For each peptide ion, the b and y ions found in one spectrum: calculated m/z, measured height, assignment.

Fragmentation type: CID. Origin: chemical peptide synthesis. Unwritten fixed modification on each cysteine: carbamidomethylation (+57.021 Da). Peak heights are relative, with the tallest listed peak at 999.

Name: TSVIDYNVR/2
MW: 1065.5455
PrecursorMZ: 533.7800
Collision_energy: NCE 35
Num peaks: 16
175.12 29 y1+
189.09 73 b2+
274.19 29 y2+
288.16 220 b3+
388.23 103 y3+
390.21 29 y6++
401.24 235 b4+
439.74 353 y7++
483.26 29 y8++
516.27 309 b5+
551.29 235 y4+
666.32 852 y5+
679.33 29 b6+
779.40 999 y6+
878.47 367 y7+
892.44 29 b8+

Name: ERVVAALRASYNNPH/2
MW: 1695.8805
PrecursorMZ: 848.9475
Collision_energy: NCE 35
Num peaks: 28
253.13 20 y2+
286.15 30 b2+
385.22 20 b3+
448.28 20 b8++
481.22 20 y4+
484.29 10 b4+
555.32 20 b5+
607.31 10 y11++
626.36 30 b6+
644.28 60 y5+
656.84 30 y12++
665.86 100 b12++
706.38 50 y13++
722.89 460 b13++
731.31 190 y6+
739.45 70 b7+
771.41 639 b14++
784.43 999 y14++
802.35 100 y7+
895.55 40 b8+
958.45 20 y8+
966.58 20 b9+
1071.53 40 y9+
1142.57 50 y10+
1213.61 40 y11+
1312.68 60 y12+
1330.72 30 b12+
1411.74 100 y13+

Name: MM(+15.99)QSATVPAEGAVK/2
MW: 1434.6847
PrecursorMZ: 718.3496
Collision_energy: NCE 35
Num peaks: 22
279.08 90 b2+
374.24 40 y4+
407.14 90 b3+
471.77 20 y10++
494.17 60 b4+
503.28 20 y5+
565.21 140 b5+
574.32 30 y6+
579.31 20 y12++
652.83 50 y13++
666.26 80 b6+
671.37 999 y7+
765.33 210 b7+
770.44 240 y8+
871.49 430 y9+
933.42 10 b9+
942.53 190 y10+
1029.56 180 y11+
1062.46 20 b10+
1157.62 280 y12+
1190.52 10 b12+
1289.59 20 b13+

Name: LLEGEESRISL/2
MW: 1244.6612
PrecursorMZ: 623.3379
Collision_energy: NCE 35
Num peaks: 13
219.13 230 y2+
227.18 180 b2+
332.22 90 y3+
356.22 90 b3+
413.24 20 b4+
457.73 170 b8++
488.32 110 y4+
510.25 270 y9++
514.27 270 b9++
542.28 90 b5+
557.79 999 b10++
566.80 190 y10++
575.35 240 y5+

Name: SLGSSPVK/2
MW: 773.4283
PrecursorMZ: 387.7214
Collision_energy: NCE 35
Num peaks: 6
201.12 330 b2+
258.14 10 b3+
344.21 20 y7++
430.27 10 y4+
517.30 20 y5+
574.32 999 y6+